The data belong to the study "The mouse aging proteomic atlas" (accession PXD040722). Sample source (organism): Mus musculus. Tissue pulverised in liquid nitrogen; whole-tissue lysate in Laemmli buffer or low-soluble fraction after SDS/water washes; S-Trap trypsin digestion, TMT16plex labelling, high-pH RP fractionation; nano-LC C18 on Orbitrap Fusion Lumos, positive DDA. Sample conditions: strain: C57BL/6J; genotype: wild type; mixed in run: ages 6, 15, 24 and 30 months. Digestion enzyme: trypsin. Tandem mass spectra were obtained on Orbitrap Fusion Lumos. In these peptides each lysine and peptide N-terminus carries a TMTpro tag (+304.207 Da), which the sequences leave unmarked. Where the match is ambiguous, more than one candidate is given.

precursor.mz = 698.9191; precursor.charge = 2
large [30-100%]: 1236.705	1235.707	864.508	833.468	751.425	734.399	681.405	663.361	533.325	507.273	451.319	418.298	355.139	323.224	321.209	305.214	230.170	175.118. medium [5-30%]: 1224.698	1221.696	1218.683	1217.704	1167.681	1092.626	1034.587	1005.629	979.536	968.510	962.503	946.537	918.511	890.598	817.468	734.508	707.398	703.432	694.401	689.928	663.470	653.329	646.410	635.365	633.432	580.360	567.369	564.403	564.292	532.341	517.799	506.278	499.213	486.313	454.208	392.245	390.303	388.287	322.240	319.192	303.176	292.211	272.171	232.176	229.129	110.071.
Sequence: LDIGNEK, very strong
Modified residues: only the fixed ones; Formula: C49[13C]14H107N11[15N]4O19; Theoretical neutral mass: 1395.8219 Da; Explained intensity: 32%; Cleavages seen: 6 of 6; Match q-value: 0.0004; Protein: Ankyrin repeat domain-containing protein 27 (Ankrd27, Q3UMR0); Species: Mus musculus; Precursor neutral mass: 1395.824 Da
Peak annotations: y1 at 451.319, b2 at 533.325, tag ion at 305.214, y4-NH3 at 734.399, b1 at 418.298, y4 at 751.425, y5 at 864.508, b3 at 646.410, a1 at 390.303, y6 at 979.536, y3 at 694.401, b5 at 817.468, b4 at 703.432, y2 at 580.360, y6-NH3 at 962.503